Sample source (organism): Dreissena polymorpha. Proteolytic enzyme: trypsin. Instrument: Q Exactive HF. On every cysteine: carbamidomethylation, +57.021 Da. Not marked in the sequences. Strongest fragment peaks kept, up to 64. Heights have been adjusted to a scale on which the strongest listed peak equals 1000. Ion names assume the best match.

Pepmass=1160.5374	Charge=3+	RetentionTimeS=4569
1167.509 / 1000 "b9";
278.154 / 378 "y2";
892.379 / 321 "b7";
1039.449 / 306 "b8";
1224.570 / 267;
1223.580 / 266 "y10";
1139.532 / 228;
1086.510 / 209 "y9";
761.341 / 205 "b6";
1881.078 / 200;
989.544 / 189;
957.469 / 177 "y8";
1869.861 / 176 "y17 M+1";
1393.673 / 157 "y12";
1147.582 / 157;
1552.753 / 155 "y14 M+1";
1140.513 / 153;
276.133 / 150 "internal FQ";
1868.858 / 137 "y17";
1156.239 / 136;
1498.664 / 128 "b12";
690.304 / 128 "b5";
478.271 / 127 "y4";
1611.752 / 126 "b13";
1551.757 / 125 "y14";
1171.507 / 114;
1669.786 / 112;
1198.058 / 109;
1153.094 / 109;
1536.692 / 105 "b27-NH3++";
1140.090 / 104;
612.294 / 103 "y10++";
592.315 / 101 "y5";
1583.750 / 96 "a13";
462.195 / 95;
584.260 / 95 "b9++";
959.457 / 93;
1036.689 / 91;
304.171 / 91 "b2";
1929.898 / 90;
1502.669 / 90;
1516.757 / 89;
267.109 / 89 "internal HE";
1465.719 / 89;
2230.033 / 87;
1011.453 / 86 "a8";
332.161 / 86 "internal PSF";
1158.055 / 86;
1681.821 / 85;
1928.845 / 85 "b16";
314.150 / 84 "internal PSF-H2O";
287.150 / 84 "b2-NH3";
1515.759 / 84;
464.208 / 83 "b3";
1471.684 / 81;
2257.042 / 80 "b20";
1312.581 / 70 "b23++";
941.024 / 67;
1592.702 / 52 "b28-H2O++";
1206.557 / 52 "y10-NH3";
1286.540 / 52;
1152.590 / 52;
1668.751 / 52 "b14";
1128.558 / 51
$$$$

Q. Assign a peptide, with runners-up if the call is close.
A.
1. FRCPEAMFQPSFLGMESAGIHETTYNSIMK, almost certain, 99%

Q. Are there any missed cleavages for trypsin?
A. Uncut after R2; total 1.